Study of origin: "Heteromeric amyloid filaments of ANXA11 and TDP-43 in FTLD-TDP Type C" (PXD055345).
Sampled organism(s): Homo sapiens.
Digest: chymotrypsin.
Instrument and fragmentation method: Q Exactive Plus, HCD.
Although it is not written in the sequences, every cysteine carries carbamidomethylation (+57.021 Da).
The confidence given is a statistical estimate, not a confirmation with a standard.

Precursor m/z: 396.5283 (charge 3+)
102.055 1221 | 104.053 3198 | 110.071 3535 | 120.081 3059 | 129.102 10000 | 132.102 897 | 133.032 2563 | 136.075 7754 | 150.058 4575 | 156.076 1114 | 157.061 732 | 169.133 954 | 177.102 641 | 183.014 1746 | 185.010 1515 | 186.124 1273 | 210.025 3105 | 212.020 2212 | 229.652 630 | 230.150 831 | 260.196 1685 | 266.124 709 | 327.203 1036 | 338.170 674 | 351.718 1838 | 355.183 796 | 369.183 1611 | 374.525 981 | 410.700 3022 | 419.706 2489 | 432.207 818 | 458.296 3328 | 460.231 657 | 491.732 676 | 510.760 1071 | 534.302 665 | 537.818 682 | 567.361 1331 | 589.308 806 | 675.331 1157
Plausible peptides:
- SDKTPAHTVTM: fairly high
Modified residues: none
Formula: C49H82N14O18S
Theoretical neutral mass: 1186.5652 Da
Precursor error: -1.8 ppm
Share of listed intensity explained: 28%
Bond coverage: 4 of 10
From protein: Trifunctional enzyme subunit beta, mitochondrial (HADHB, P55084)
Location: 126-136
Species: Homo sapiens
Observed mass: 1186.563 Da
Peptide ends: one end was not made by the enzyme
Order taken from the database: S1-T4, P5-H7, V9-T10
Peaks accounted for: y1 150.06, b4 432.21, b7^2+ 369.18, b8^2+ 419.71, b8-H2O^2+ 410.70, b9-H2O^2+ 460.23, b10-H2O^2+ 510.76, int(KTP) 327.20, immonium M 104.05, immonium H 110.07